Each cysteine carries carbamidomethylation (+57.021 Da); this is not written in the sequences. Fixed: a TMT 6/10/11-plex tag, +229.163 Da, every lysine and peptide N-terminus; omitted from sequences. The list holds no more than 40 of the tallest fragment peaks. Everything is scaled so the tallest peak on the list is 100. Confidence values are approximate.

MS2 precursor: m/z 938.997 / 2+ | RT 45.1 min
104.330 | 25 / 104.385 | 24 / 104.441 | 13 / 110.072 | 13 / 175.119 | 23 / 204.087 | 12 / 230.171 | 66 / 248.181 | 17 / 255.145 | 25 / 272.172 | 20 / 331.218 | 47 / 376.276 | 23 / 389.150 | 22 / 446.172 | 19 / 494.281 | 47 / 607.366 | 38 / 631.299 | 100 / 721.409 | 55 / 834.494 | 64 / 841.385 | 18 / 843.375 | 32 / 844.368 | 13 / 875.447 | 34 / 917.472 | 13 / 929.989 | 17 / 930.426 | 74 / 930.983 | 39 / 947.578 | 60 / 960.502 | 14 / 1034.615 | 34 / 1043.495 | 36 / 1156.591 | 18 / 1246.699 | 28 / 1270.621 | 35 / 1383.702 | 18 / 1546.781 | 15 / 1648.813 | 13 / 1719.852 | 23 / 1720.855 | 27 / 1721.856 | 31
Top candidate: TYLNLISPDCQAPR - very strong
Mods: only the fixed ones; Formula: C79[13C]4H134N21[15N]O25S; Bond coverage: 10 of 13; Source protein: Transcobalamin-2 (Tcn2, Q9R0D6); Protein positions: 301-314; Species: Rattus norvegicus; Neutral mass: 1875.979 Da
Assignments:
631.30	y5
230.17	tag ion
834.49	b5
947.58	b6
721.41	b4
331.22	b1
494.28	b2
607.37	b3
1043.50	y9
1270.62	y11
1034.62	b7
843.38	y7
1246.70	b9
255.15	y2-NH3
175.12	y1
272.17	y2
1383.70	y12
929.99	prec-H2O^2
1546.78	y13

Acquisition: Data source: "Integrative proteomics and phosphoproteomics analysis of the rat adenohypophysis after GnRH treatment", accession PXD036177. The sample was prepared from Rattus norvegicus. The digesting enzyme was trypsin. Run on Q Exactive HF, fragmented with HCD.